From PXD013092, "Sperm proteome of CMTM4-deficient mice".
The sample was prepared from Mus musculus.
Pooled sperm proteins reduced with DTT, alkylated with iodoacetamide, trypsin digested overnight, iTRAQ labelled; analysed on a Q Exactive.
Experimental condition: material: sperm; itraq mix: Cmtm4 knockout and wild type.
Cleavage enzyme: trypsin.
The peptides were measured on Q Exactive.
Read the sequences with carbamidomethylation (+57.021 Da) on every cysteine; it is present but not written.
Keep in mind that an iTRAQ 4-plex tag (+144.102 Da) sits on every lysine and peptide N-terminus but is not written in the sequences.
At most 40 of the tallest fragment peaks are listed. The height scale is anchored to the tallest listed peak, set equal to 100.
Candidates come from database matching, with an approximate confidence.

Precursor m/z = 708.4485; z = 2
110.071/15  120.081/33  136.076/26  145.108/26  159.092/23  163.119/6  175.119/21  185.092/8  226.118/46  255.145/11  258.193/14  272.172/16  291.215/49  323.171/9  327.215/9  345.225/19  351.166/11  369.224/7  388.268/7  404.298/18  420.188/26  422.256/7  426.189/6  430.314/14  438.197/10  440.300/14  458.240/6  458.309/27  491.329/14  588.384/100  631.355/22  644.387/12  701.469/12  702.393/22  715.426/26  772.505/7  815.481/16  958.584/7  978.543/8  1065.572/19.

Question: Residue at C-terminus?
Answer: Lysine, K.

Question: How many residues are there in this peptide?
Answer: Residues: 10.

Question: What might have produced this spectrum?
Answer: LSIWAIPSLK (confidence 99%)

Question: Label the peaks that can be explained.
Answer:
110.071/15 [unknown]  120.081/33 [unknown]  136.076/26 [unknown]  145.108/26 [intact tag]  159.092/23 [imm(W)]  163.119/6 [unknown]  175.119/21 [unknown]  185.092/8 [int PS]  226.118/46 [unknown]  255.145/11 [unknown]  258.193/14 [b1]  272.172/16 [unknown]  291.215/49 [y1]  323.171/9 [unknown]  327.215/9 [b2-H2O]  345.225/19 [b2]  351.166/11 [unknown]  369.224/7 [unknown]  388.268/7 [unknown]  404.298/18 [y2]  420.188/26 [unknown]  422.256/7 [unknown]  426.189/6 [unknown]  430.314/14 [a3]  438.197/10 [unknown]  440.300/14 [b3-H2O]  458.240/6 [int SIWA]  458.309/27 [b3]  491.329/14 [y3]  588.384/100 [y4]  631.355/22 [unknown]  644.387/12 [b4]  701.469/12 [y5]  702.393/22 [unknown]  715.426/26 [b5]  772.505/7 [y6]  815.481/16 [unknown]  958.584/7 [y7]  978.543/8 [unknown]  1065.572/19 [unknown].

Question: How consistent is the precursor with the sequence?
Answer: +2.3 ppm, based on a calculated m/z of 708.4469.

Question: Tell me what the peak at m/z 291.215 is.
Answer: That peak, m/z 291.215, is y1: the last residue (K), charge 1+.

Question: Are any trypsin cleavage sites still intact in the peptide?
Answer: The peptide contains none.